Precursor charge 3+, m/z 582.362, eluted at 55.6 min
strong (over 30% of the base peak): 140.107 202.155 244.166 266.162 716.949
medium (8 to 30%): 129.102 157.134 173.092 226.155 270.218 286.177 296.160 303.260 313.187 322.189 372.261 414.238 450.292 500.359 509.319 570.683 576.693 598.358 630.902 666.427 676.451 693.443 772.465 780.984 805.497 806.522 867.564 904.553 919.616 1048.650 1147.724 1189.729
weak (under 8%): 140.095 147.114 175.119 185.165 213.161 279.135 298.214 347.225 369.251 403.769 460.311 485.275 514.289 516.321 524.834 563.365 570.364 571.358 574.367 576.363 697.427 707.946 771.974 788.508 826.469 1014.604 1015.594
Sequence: K[Propionyl]QTALVELLK[Propionyl]HKPK
Conf.: 0.85
Modifications: propionylation on K1 and propionylation on K10
Formula: C81H141N21O21
Explained intensity: 67%
Cleavages seen: 13 of 13
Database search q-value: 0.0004
Source protein: Albumin (ALB, P02769)
Protein positions: 548-561
Protein's organism: Bos taurus
Neutral mass: 1744.064 Da
Residues the ladder does not order: none
Annotation: 129.102 -> y1-H2O, 147.114 -> y1, 157.134 -> a1, 173.092 -> internal-TA, 185.165 -> internal-LV-CO, 213.161 -> internal-LV, 226.155 -> y2-H2O, 244.166 -> y2, 266.162 -> internal-HK, 270.218 -> internal-LK[Propionyl]-CO, 286.177 -> internal-TAL, 296.160 -> b2-NH3, 298.214 -> internal-LK[Propionyl], 313.187 -> b2, 322.189 -> internal-K[Propionyl]H, 347.225 -> y5²⁺, 372.261 -> y3, 403.769 -> y6²⁺, 414.238 -> b3, 460.311 -> y7²⁺, 485.275 -> b4, 509.319 -> y4, 516.321 -> y8-NH3²⁺, 524.834 -> y8²⁺, 563.365 -> internal-LK[Propionyl]HK, 570.364 -> a5, 574.367 -> y9²⁺, 576.363 -> parent-H2O³⁺, 576.693 -> parent-NH3³⁺, 598.358 -> b5, 630.902 -> y10²⁺, 666.427 -> y11²⁺, 693.443 -> y5, 697.427 -> b6, 707.946 -> y12-H2O²⁺, 716.949 -> y12²⁺, 771.974 -> y13-H2O²⁺, 772.465 -> y13-NH3²⁺, 780.984 -> y13²⁺, 806.522 -> y6, 826.469 -> b7, 919.616 -> y7, 1048.650 -> y8, 1147.724 -> y9

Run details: Species sampled: Homo sapiens. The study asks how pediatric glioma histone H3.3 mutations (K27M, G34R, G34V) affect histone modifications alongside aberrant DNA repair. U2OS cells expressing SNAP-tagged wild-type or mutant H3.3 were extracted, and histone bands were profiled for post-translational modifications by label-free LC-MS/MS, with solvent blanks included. The sample: strain: U2OS; material: cells (histone gel bands from total extract). Protease for the digest: trypsin. Setup: Q Exactive HF, HCD.